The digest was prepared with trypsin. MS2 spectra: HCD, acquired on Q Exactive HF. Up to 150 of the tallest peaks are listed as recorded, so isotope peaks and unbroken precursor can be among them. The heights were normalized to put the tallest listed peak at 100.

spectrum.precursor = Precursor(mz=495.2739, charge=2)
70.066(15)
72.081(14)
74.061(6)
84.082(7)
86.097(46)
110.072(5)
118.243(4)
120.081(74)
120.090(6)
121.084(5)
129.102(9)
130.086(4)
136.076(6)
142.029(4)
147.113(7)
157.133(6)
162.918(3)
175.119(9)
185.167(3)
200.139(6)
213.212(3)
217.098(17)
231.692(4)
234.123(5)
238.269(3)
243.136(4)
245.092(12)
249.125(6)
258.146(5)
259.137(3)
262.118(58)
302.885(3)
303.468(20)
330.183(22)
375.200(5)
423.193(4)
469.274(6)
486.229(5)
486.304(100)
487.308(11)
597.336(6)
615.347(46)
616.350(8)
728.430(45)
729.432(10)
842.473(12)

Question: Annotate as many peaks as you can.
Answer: y1 +R (175.119); y4 +PLT (486.304); y5 +E (615.347); y6 +I (728.430); y7 +N (842.473); b2 +FN (262.118); b3 +I (375.200); y2-NH3 (259.137); y4-NH3 (469.274); y5-H2O (597.336); b2-NH3 (245.092); a2 (234.123); imm(P) (70.066); imm(T) (74.061); imm(L/I) (86.097); imm(F) (120.081); imm(F) isotope (121.084); y4 isotope (487.308); y5 isotope (616.350); y6 isotope (729.432)

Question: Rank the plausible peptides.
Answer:
- FNIEPLTR [confident, 99%]

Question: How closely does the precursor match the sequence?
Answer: Computed m/z 495.2744, giving -0.9 ppm error.

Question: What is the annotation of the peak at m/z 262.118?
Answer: What appears at m/z 262.118 is b2, namely the first 2 residues (FN), charge 1+.

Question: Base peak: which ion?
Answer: The ion y4 accounts for m/z 486.304: the last 4 residues (PLTR), charge 1+.

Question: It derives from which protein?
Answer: alpha-glucosidase (CG14935, A9UND4), residues 501 to 508; the same sequence is also encoded elsewhere (other genes: 2).